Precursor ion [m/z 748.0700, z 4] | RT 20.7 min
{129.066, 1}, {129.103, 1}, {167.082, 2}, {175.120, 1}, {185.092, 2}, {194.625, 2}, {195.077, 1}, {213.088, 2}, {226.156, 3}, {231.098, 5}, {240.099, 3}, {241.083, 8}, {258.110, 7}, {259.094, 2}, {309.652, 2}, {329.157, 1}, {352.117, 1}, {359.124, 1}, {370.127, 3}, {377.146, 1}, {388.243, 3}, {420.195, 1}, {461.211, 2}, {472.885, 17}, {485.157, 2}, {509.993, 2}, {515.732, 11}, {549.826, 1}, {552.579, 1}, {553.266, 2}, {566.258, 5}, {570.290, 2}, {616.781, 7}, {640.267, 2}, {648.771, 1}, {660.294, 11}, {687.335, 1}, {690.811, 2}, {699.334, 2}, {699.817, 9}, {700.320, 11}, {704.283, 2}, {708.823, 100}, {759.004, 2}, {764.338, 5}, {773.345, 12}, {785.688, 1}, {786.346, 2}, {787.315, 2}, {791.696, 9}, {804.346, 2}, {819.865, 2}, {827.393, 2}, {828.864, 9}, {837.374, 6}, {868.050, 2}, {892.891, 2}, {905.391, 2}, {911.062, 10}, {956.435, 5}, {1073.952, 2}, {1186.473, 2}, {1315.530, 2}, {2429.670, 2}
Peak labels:
mz,ion
167.082,internal-PS-H2O
175.120,y1
185.092,internal-PS
194.625,y3 2+
213.088,internal-N(+0.98)P
226.156,internal-PK
231.098,a2
240.099,internal-EQ-H2O
241.083,b2-H2O
258.110,internal-EQ
259.094,b2
309.652,y5 2+
329.157,internal-DGR
370.127,b3-H2O
388.243,y3
472.885,y13 3+
485.157,b4-H2O
515.732,y9 2+
566.258,y10 2+
570.290,internal-PKGEGT
616.781,y11 2+
660.294,y12 2+
699.817,y13-H2O 2+
700.320,y13-NH3 2+
708.823,y13 2+
759.004,y21 3+
764.338,y14-H2O 2+
773.345,y14 2+
786.346,y7-H2O
787.315,b14 2+
828.864,y15-NH3 2+
837.374,y15 2+
868.050,y24 3+
892.891,y16-H2O 2+
911.062,y25 3+
1073.952,y20 2+
1186.473,b22 2+
Peptide: EEEDN(+0.98)PKGEGTEQEPSTTPEADDDGRR (confidence 0.75) or EEEDNPKGEGTEQEPSTTPEADDDGRR picked at isotope +1 (confidence 0.20)
Observed mass: 2988.251 Da

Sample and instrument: The sample comes from Homo sapiens. The proteins had been digested by trypsin. MS/MS fragmentation: HCD.